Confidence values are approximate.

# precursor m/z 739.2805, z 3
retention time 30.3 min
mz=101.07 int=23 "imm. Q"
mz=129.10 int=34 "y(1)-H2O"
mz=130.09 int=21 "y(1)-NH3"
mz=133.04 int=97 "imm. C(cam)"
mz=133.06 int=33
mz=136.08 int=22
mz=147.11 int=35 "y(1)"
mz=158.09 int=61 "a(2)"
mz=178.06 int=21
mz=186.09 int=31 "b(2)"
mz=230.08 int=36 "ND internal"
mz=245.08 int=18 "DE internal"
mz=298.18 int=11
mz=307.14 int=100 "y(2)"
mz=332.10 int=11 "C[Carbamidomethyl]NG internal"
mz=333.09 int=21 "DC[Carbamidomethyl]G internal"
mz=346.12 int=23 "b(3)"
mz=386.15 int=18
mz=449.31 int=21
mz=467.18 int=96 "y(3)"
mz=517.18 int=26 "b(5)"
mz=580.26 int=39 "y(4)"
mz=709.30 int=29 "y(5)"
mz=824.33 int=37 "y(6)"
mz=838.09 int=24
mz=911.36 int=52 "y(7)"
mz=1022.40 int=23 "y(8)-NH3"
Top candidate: NAC[Carbamidomethyl]NGVNDC[Carbamidomethyl]GDQSDELC[Carbamidomethyl]C[Carbamidomethyl]K
Match confidence: 99%
Elemental formula: C81H130N28O37S4
Precursor error: +7.3 ppm
Matched intensity: 84%
Bonds covered: 10 of 18
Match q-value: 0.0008
Protein: Complement factor I (CFI, A0A9L0RE17)
Position in protein: 298-316
Neutral mass: 2214.820 Da

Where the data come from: The sample material stems from Equus caballus. Recorded for this sample: material: synovial fluid; extract: ProteoMiner depleted. Proteins were proteolysed with trypsin. The instrument was Q Exactive.